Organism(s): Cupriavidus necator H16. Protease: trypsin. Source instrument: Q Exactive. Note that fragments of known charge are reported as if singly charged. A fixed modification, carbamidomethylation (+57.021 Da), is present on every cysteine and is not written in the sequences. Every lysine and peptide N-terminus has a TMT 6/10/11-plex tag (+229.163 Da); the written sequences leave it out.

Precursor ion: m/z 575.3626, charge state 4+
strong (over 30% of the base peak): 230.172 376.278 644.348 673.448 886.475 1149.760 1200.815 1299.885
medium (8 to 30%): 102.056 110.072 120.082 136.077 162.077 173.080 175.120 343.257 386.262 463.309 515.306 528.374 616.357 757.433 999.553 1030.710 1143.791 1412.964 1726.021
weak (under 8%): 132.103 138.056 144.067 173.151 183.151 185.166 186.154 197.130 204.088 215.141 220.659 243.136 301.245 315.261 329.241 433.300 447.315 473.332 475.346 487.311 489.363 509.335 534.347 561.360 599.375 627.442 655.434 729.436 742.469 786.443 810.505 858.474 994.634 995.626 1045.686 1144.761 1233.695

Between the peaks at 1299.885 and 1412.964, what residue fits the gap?
For a gap of 113.079, the match is leucine or isoleucine (L/I), with residue mass 113.084.

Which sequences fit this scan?
VGEEIEIVGIKPTVK, very high, 99%

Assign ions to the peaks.
102.056 immonium E, 215.141 internal EI-CO, 230.172 cleaved tag, 243.136 internal EI, 301.245 a1+, 329.241 b1+, 376.278 y1+, 386.262 b2+, 475.346 y2+, 487.311 a3+, 515.306 b3+, 528.374 internal GIK, 616.357 a4+, 627.442 internal VGIK, 644.348 b4+, 655.434 y4-H2O+, 673.448 y4+, 729.436 a5+, 757.433 b5+, 886.475 b6+, 999.553 b7+, 1030.710 y5+, 1143.791 y6+, 1200.815 y7+, 1299.885 y8+, 1412.964 y9+

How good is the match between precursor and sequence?
Error +1.5 ppm vs. calculated m/z 575.3617.